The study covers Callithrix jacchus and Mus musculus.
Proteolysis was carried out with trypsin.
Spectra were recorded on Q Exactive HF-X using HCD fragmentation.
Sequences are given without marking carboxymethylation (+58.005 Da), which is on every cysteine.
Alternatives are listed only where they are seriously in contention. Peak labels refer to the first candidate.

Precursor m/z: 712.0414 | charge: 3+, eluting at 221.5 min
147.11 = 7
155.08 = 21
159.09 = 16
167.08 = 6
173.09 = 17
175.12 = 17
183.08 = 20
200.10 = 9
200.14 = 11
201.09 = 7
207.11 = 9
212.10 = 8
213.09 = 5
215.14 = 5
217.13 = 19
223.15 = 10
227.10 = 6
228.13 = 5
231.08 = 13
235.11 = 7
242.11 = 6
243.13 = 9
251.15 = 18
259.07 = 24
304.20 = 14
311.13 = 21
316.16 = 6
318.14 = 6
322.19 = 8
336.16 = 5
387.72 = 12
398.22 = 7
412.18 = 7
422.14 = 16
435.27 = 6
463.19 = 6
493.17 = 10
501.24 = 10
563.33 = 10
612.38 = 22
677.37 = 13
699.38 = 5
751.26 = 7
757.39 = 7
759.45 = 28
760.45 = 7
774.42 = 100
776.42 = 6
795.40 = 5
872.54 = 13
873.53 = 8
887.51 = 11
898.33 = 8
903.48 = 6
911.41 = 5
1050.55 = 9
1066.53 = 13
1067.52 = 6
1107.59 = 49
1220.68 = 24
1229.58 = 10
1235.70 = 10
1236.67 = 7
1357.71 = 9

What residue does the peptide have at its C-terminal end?
That is arginine (R).

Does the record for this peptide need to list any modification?
Modifications to report: none.

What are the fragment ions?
{"175.12": "y_1 +R", "322.19": "y_2 +F", "435.27": "y_3 +L", "563.33": "y_4 +Q", "677.37": "y_5 +N", "774.42": "y_6 +P", "387.72": "y_6++", "887.51": "y_7 +L", "1107.59": "y_9 +GY", "1220.68": "y_10 +L", "903.48": "y_15++", "201.09": "b_2 +EA", "757.39": "y_6-NH3", "183.08": "b_2-H2O", "311.13": "b_3-H2O", "412.18": "b_4-H2O", "1066.53": "b_10-H2O", "1067.52": "b_10-NH3", "1229.58": "b_11-H2O", "173.09": "a_2", "200.10": "AQ internal", "207.11": "SF-CO internal", "212.10": "PN internal", "223.15": "LH-CO internal", "235.11": "SF internal", "251.15": "LH internal", "398.22": "FLH internal"}

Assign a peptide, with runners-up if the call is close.
EAQTSFLHLGYLPNQLFR (0.99)

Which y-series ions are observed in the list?
y1, y2, y3, y4, y5, y6, y7, y9, y10 and y15.